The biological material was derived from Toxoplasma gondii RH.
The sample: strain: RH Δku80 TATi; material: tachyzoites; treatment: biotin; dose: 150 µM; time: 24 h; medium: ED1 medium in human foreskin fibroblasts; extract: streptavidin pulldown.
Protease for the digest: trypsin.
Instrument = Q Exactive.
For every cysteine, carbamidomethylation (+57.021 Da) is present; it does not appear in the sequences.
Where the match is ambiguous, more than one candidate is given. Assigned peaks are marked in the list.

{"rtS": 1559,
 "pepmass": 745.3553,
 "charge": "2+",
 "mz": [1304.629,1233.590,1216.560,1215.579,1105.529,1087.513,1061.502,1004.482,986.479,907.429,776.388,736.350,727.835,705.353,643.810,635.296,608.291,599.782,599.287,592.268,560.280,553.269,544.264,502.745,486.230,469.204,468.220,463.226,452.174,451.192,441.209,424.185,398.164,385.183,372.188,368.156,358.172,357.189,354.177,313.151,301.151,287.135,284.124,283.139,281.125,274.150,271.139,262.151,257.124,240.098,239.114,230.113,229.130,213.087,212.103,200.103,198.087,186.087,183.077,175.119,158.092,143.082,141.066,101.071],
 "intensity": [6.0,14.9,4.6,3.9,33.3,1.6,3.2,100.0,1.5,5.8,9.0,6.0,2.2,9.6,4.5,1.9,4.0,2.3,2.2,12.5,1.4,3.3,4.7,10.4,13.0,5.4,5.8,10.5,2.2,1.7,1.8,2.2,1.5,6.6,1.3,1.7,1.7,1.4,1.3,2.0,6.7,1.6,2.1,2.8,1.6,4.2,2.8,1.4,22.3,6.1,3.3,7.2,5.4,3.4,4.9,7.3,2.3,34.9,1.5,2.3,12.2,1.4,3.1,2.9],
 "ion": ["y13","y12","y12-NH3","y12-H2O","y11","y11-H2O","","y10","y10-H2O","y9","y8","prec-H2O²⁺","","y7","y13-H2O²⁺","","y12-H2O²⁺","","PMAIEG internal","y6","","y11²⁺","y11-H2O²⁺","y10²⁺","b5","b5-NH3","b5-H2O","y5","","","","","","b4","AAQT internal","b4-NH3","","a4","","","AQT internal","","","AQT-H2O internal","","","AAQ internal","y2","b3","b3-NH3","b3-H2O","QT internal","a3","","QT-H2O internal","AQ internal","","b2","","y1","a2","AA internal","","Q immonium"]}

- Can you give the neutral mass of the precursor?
  The expression (m/z − 1.00728) × 2 evaluates to 1488.696 Da.

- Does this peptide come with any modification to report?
  None.

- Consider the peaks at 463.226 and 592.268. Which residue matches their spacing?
  Gap of 129.042 observed, consistent with residue mass 129.043 for glutamate (E).

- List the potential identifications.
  {"NAAQTPMAIEGGSSR": 0.99}

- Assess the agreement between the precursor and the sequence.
  The m/z calculates to 745.3568, so the error is -2.0 ppm.